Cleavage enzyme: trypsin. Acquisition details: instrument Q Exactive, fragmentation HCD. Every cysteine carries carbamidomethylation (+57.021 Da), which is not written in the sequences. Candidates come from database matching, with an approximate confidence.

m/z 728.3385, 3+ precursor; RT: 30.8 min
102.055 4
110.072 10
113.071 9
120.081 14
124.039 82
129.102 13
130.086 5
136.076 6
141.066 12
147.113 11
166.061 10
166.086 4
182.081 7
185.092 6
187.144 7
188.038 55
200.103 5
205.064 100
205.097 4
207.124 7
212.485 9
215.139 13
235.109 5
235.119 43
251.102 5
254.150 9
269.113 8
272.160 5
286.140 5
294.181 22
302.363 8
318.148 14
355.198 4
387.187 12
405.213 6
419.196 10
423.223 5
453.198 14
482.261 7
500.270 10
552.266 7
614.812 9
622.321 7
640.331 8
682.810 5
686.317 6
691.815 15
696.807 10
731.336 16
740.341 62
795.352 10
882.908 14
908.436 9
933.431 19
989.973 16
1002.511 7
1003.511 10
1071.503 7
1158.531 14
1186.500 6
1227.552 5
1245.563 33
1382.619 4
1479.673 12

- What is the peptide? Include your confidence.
    GM[+15.9949]LTGLDPHSSYLNEEEFK	99%

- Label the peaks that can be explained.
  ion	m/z
immonium E	102.055
immonium H	110.072
immonium F	120.081
y(1)-18	129.102
y(1)-17	130.086
immonium Y	136.076
b(2)-64	141.066
y(1)	147.113
int(LT-28)	187.144
b(2)	205.064
int(PH-28)	207.124
int(LT)	215.139
int(PH)	235.119
int(SY)	251.102
b(3)-64	254.150
int(LTG)	272.160
int(GLD)	286.140
y(2)	294.181
b(3)	318.148
b(4)-64	355.198
int(TGLD)	387.187
y(3)-18	405.213
b(4)	419.196
y(3)	423.223
y(4)	552.266
b(7)-64	640.331
y(11)-18(2+)	682.810
b(7)-18	686.317
y(11)(2+)	691.815
y(12)-18(2+)	731.336
y(12)(2+)	740.341
y(6)	795.352
y(15)(2+)	882.908
y(7)	908.436
y(16)(2+)	933.431
y(17)(2+)	989.973
y(8)	1071.503
y(9)	1158.531
y(10)-18	1227.552
y(10)	1245.563
y(11)	1382.619
y(12)	1479.673

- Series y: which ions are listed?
  y1, y2, y3, y4, y6, y7, y8, y9, y10, y11, y12, y15, y16 and y17.

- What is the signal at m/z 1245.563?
  For m/z 1245.563, the assignment is y(10): the last 10 residues (SSYLNEEEFK), charge 1+.

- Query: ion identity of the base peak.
  The peak at m/z 205.064 is assigned to b(2), which represents the first 2 residues (GM), charge 1+.